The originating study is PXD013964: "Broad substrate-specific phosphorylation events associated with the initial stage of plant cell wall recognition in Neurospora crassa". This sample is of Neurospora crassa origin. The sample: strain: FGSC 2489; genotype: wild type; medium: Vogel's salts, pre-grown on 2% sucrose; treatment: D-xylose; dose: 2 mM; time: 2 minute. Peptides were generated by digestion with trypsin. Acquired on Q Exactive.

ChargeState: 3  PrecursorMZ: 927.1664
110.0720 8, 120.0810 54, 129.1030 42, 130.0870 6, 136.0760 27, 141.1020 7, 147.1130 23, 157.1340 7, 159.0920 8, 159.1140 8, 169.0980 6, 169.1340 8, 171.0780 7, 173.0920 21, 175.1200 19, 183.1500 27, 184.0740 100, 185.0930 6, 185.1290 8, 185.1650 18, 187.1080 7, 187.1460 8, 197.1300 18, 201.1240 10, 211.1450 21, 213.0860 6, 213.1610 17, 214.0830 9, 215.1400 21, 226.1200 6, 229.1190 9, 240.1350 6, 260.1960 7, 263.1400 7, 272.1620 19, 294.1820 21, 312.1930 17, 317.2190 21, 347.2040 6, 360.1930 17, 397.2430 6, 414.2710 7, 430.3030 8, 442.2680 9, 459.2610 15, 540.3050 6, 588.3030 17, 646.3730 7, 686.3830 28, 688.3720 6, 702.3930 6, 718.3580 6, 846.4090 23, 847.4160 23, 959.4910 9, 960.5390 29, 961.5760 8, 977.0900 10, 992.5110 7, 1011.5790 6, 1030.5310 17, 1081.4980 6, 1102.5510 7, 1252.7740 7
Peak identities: 147.1130: y1; 260.1960: y2; 317.2190: y3; 159.1140: y3²⁺; 430.3030: y4; 646.3730: y6; 185.1290: b2; 272.1620: b3; 442.2680: b5; 129.1030: y1-H2O; 130.0870: y1-NH3; 1030.5310: y19-H2O²⁺; 157.1340: a2; 414.2710: a5; 294.1820: int(PIT-H2O); 312.1930: int(PIT); 540.3050: int(PITLD); 120.0810: imm. F
Interpretation: LASGLLFSM[Oxidation]PITLDVSEETISELGLK (fairly confident, 90%)
Elemental formula: C124H207N27O42S | Monoisotopic mass: 2778.4613 Da | Explained intensity: 30% | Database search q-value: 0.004 | From protein: Sulfate adenylyltransferase (cys-11, Q7SE75) | Position in protein: 73-98 | Residues the ladder does not order: L1-A2, G4-L5, L6-I20, S21-E22